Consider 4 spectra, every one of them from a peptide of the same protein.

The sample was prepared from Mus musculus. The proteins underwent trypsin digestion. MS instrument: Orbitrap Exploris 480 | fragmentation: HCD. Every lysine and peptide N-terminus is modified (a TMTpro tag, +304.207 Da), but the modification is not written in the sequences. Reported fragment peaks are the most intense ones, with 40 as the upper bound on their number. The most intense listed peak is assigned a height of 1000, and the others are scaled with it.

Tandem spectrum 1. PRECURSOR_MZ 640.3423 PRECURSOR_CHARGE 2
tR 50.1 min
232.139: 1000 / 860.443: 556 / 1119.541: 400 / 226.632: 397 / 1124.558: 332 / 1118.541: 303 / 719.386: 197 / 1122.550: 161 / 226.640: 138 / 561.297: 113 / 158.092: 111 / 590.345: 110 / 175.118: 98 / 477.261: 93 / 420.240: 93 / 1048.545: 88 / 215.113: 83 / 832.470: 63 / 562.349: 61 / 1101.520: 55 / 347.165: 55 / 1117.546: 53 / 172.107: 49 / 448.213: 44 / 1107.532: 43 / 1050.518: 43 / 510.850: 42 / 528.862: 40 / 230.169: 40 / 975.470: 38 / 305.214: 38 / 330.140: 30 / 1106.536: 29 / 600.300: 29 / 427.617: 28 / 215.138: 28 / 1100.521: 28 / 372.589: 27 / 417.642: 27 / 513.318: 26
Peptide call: DGIELTDGR (very strong)
Fragment assignments: y1-NH3 = 158.092 | y1 = 175.118 | y2-NH3 = 215.113 | internal LT = 215.138 | y2 = 232.139 | cleaved tag = 305.214 | y3-NH3 = 330.140 | y3 = 347.165 | b1 = 420.240 | y4 = 448.213 | b2 = 477.261 | y5 = 561.297 | a3 = 562.349 | b3 = 590.345 | b4 = 719.386 | b5 = 832.470 | y8 = 860.443 | b7 = 1048.545

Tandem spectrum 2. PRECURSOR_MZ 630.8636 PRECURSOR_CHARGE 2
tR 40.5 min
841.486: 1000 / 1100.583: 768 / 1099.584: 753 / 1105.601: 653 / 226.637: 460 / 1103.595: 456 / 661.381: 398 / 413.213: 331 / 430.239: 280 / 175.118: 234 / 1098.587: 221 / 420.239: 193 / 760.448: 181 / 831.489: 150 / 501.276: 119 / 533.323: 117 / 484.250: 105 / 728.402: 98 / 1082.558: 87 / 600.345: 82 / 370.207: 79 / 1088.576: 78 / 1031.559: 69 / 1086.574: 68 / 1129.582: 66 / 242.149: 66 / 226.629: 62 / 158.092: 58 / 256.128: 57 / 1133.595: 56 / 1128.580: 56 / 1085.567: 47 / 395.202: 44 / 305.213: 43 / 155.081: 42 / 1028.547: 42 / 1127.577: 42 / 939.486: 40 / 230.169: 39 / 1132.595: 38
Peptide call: DLQVAPGTR (very strong)
Fragment assignments: internal PG = 155.081 | y1-NH3 = 158.092 | y1 = 175.118 | internal LQ = 242.149 | internal PGT = 256.128 | cleaved tag = 305.213 | y4-NH3 = 413.213 | b1 = 420.239 | y4 = 430.239 | y5-NH3 = 484.250 | y5 = 501.276 | b2 = 533.323 | y6 = 600.345 | b3 = 661.381 | y7 = 728.402 | b4 = 760.448 | b5 = 831.489 | y8 = 841.486

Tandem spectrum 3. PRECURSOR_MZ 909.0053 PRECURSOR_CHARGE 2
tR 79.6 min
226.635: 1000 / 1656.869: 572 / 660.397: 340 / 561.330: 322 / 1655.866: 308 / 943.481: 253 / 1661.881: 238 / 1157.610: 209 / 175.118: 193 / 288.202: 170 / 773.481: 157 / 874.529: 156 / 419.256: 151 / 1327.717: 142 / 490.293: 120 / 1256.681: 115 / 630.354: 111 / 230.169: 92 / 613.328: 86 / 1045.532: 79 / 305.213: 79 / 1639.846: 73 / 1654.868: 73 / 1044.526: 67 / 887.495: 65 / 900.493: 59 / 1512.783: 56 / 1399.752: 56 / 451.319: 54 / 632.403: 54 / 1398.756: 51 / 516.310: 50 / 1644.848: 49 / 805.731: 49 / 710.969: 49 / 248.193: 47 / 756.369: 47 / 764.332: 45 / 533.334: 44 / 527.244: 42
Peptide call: NAAVLTPSENVEIR (very strong)
Fragment assignments: y1 = 175.118 | y2 = 288.202 | cleaved tag = 305.213 | b1 = 419.256 | b2 = 490.293 | y4 = 516.310 | internal PSENV = 527.244 | a3 = 533.334 | b3 = 561.330 | y5-NH3 = 613.328 | y5 = 630.354 | a4 = 632.403 | b4 = 660.397 | b5 = 773.481 | b6 = 874.529 | p-NH3 2+ = 900.493 | y8 = 943.481 | y9 = 1044.526 | y9 iso1 = 1045.532 | y10 = 1157.610 | y11 = 1256.681 | y12 = 1327.717 | y13 = 1398.756 | y13 iso1 = 1399.752 | b12-NH3 = 1512.783

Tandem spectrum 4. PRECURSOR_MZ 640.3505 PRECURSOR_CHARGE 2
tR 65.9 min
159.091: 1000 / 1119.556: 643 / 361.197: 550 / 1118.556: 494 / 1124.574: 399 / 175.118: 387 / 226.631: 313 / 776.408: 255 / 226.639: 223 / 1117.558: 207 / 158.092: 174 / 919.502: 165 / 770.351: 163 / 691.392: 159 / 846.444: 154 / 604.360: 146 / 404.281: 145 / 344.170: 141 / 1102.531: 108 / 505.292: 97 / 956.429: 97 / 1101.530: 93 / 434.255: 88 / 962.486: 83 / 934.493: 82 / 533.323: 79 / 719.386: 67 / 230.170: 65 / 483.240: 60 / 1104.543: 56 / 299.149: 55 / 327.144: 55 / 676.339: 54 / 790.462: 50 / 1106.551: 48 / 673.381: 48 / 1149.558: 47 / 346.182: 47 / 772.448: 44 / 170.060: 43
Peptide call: EAVSVEWR (very strong)
Fragment assignments: y1-NH3 = 158.092 | imm. W = 159.091 | y1 = 175.118 | y2-NH3 = 344.170 | y2 = 361.197 | b1 = 434.255 | b2 = 505.292 | b3 = 604.360 | b4-H2O = 673.381 | y5 = 676.339 | b4 = 691.392 | b5-H2O = 772.448 | b5 = 790.462 | y7 = 846.444 | b6 = 919.502

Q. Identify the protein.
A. Obscurin (Obscn, A2AAJ9).